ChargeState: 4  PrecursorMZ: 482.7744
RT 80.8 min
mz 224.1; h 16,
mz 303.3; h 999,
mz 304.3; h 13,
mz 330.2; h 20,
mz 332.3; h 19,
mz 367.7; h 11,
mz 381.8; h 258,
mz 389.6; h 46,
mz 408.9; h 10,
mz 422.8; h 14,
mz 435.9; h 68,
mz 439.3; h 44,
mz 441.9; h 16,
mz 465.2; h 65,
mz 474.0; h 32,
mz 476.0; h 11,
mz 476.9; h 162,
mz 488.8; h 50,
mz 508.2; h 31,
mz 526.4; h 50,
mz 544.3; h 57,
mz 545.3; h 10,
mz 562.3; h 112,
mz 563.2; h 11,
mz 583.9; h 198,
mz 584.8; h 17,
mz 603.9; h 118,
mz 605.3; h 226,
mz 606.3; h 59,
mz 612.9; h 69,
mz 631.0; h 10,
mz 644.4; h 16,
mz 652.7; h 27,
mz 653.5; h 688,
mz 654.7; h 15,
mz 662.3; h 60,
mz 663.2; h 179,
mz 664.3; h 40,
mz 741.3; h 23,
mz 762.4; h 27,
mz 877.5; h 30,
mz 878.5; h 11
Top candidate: [+304.2071]-DWGVDVFTVPGK[+304.2071] (almost certain)
PTMs: a TMTpro tag on the N-terminus and a TMTpro tag on K12 | Molecular formula: C78[13C]14H140N16[15N]4O24 | Precursor error: -0.8 ppm | Matched intensity: 84% | Protein: Bifunctional ligase/repressor BirA (birA, P06709) | Residues: 45-56 | Taxon: Escherichia coli | Precursor neutral mass: 1927.068 Da | Residues whose order the peaks leave open: D1-W2, G11-K12
Peak identities: 303.3 y3++, 381.8 b4++, 476.9 y6++, 488.8 b6++, 508.2 y2, 526.4 y7++, 562.3 b7++, 583.9 y8++, 603.9 b8-H2O++, 605.3 y3, 606.3 b2, 612.9 b8++, 653.5 b9-H2O++ or y10-NH3++, 663.2 b3, 664.3 b3 isotope, 762.4 b4, 877.5 b5, 878.5 b5 isotope

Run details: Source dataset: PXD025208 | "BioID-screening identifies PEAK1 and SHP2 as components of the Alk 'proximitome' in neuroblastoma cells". The sample was sourced from Homo sapiens. Conditions of this sample: strain: neuroblastoma cell line expressing inducible ALK-BirA*; material: cells; extract: streptavidin pull-down of biotinylated proteins. Digested with trypsin. Fragment spectra were generated by CID and measured on Orbitrap Fusion Lumos. Low-resolution MS/MS; allow 0.5 m/z on fragment masses.